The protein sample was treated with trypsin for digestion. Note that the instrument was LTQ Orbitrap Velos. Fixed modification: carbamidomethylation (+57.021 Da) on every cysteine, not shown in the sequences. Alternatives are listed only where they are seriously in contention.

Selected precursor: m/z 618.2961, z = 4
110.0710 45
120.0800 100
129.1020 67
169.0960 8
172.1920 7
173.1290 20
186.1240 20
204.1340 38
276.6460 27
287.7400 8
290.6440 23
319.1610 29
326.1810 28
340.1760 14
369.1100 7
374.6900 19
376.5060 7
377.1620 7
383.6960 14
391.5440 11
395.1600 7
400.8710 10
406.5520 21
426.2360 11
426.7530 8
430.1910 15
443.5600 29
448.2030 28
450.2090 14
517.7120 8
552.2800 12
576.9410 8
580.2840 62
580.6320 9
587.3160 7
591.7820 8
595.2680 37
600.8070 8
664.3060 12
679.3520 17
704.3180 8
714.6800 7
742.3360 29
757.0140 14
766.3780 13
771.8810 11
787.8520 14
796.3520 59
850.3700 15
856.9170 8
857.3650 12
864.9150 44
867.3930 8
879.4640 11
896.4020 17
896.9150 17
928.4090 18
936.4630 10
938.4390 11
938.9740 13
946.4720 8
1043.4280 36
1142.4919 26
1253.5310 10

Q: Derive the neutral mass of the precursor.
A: It is 2469.155 Da, since (m/z − 1.00728) × 4 gives that value.

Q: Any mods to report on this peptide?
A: No, there is none to report.

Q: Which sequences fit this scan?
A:
  GKEQHVSIPSHQVDADFFEDGK, 99%

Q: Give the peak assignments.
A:
ion	m/z
H immonium	110.0710
F immonium	120.0800
y1-H2O	129.1020
b2-NH3	169.0960
b2	186.1240
y2	204.1340
b5²⁺	290.6440
y3	319.1610
b9³⁺	326.1810
b6²⁺	340.1760
b7-H2O²⁺	374.6900
b7²⁺	383.6960
b11³⁺	400.8710
y4-H2O	430.1910
b12³⁺	443.5600
y4	448.2030
internal PSHQ	450.2090
b16³⁺	576.9410
b5	580.2840
y5	595.2680
b11²⁺	600.8070
internal PSHQVD	664.3060
b6	679.3520
y12²⁺	704.3180
y6	742.3360
b7	766.3780
b14²⁺	771.8810
y14-NH3²⁺	787.8520
y14²⁺	796.3520
y7	857.3650
b16²⁺	864.9150
b8	879.4640
y16²⁺	896.4020
y8	928.4090
b17²⁺	938.4390
y9	1043.4280
y10	1142.4919
y11-NH3	1253.5310

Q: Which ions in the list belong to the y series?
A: y2, y3, y4, y5, y6, y7, y8, y9, y10, y12, y14 and y16.

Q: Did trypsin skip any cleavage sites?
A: After K2; 1 in total.

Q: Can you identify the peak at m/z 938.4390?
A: Peak m/z 938.4390 -> b17²⁺: the first 17 residues (GKEQHVSIPSHQVDADF), charge 2+.